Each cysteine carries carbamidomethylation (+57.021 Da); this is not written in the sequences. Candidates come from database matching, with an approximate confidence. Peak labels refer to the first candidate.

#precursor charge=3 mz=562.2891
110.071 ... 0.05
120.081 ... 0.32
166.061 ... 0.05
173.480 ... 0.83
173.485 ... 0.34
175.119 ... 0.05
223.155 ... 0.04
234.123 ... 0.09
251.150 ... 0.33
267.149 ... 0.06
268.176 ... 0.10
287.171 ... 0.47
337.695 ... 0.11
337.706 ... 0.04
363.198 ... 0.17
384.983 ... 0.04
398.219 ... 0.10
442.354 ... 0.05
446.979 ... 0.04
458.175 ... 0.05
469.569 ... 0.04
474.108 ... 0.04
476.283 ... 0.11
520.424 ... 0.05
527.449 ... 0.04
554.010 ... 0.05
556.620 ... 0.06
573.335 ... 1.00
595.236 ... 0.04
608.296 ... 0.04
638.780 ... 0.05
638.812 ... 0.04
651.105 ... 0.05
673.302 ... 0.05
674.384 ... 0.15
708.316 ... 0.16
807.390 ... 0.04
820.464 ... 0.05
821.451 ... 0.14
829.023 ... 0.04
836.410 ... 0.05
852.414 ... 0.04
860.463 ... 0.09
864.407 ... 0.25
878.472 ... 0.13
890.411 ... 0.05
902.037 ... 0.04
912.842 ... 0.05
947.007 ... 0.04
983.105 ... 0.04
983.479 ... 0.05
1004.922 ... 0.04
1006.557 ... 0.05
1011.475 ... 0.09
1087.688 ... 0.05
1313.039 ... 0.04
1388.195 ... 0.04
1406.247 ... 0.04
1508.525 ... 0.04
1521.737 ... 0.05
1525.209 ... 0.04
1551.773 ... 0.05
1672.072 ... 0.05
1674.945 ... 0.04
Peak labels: y1 at 175.119 | y3 at 363.198 | y4 at 476.283 | y5 at 573.335 | y5²⁺ at 287.171 | y6 at 674.384 | y6²⁺ at 337.695 | y7 at 821.451 | y8 at 878.472 | b2 at 251.150 | b3 at 398.219 | b5 at 708.316 | b6 at 807.390 | b7 at 864.407 | b8 at 1011.475 | y8-H2O at 860.463 | a2 at 223.155 | a7 at 836.410 | a8 at 983.479 | int(FFM(+31.99)) at 458.175 | int(HFFM(+31.99)) at 595.236 | H immonium at 110.071 | F immonium at 120.081
Matches:
  LHFFM(+31.99)VGFTPLTSR - very likely
Formula: C79H117N19O20S
Calculated mass: 1683.8443 Da
Precursor mass error: +0.7 ppm
Backbone bonds with an ion: 10 of 13
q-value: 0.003

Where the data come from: organism=Chlamydomonas reinhardtii. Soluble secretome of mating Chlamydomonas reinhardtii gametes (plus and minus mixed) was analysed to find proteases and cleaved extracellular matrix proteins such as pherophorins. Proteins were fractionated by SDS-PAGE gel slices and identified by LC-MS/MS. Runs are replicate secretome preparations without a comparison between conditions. Digestion enzyme: trypsin. Instrument: Orbitrap Fusion (fragmentation by HCD).